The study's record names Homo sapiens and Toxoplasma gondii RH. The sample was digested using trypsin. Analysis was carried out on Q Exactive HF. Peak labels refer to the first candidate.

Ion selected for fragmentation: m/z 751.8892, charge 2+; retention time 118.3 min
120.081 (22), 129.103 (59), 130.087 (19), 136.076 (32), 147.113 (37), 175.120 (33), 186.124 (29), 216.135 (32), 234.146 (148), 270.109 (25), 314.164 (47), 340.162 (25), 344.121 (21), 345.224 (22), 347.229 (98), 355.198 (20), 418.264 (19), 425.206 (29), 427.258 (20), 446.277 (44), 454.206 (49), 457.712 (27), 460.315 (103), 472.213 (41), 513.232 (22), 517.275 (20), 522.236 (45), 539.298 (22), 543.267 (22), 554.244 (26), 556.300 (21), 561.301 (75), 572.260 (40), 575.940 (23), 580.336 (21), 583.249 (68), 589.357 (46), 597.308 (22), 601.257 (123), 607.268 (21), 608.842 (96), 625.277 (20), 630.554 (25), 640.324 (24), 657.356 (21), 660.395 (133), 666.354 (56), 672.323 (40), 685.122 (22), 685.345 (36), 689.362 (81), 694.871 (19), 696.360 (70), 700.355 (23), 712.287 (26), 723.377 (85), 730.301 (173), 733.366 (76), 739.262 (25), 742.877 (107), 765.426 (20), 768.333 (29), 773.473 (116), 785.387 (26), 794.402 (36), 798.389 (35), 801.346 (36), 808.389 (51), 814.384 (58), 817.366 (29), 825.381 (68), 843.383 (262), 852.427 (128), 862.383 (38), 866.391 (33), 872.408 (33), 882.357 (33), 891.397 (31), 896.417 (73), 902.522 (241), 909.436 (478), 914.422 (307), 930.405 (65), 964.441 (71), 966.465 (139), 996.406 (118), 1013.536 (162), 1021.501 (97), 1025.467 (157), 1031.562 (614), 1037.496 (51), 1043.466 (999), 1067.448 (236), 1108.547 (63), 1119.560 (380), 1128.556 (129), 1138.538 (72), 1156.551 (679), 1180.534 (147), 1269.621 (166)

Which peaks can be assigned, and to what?
147.113 y1 +K, 234.146 y2 +S, 347.229 y3 +L, 460.315 y4 +L, 589.357 y5 +E, 660.395 y6 +A, 773.473 y7 +L, 902.522 y8 +E, 1031.562 y9 +E, 580.336 y10^2+ +K, 608.842 y11^2+ +G, 666.354 y12^2+ +D, 694.871 y13^2+ +G, 723.377 y14^2+ +G, 344.121 b5, 472.213 b6 +K, 601.257 b7 +E, 730.301 b8 +E, 843.383 b9 +L, 914.422 b10 +A, 457.712 b10^2+, 1043.466 b11 +E, 522.236 b11^2+, 1156.551 b12 +L, 1269.621 b13 +L, 129.103 y1-H2O, 130.087 y1-NH3, 216.135 y2-H2O, 657.356 y12-H2O^2+, 454.206 b6-H2O, 583.249 b7-H2O, 712.287 b8-H2O, 825.381 b9-H2O, 896.417 b10-H2O, 1025.467 b11-H2O, 513.232 b11-H2O^2+, 1138.538 b12-H2O, 1128.556 a12, 742.877 parent-H2O^2+, 186.124 GK internal, 427.258 LAEL internal

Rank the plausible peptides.
GGGDGKEELAELLSK - firm, 99%